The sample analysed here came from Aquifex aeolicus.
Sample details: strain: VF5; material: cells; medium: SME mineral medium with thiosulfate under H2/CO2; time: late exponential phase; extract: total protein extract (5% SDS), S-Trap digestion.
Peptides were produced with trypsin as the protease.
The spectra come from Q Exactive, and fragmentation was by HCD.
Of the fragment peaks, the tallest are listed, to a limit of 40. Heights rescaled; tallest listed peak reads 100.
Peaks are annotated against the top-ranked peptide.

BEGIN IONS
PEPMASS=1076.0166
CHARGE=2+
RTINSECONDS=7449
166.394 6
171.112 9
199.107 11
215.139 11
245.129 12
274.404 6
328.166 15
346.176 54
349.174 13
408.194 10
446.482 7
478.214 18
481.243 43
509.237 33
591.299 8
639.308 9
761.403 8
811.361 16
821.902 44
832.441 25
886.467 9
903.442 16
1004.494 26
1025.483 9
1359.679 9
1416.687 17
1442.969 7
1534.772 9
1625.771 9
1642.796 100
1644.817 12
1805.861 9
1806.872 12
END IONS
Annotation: 171.112 (a_2), 199.107 (b_2), 245.129 (internal PF), 328.166 (b_3-H2O), 346.176 (b_3), 349.174 (y_3), 408.194 (internal PFY), 478.214 (y_4), 481.243 (a_4), 509.237 (b_4), 591.299 (y_5), 761.403 (y_7), 821.902 (y_17++), 832.441 (y_8), 903.442 (y_18++), 1004.494 (y_10), 1025.483 (y_20++), 1359.679 (y_14), 1416.687 (y_15), 1625.771 (y_17-NH3), 1642.796 (y_17), 1805.861 (y_18), 1806.872 (y_18 13C)
Match: TPFYPEGGGQIGDAGIIESDK
Match confidence: confident
Modified residues: none | Share of listed intensity explained: 85% | Backbone bonds with an ion: 12 of 20 | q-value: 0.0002 | Protein match: Alanine--tRNA ligase (alaS, O67323) | Residues: 490-510 | Protein's organism: Aquifex aeolicus | Stretches of unproven order: P5-E6, G8-I11, G12-D13, G15-I16, S19-K21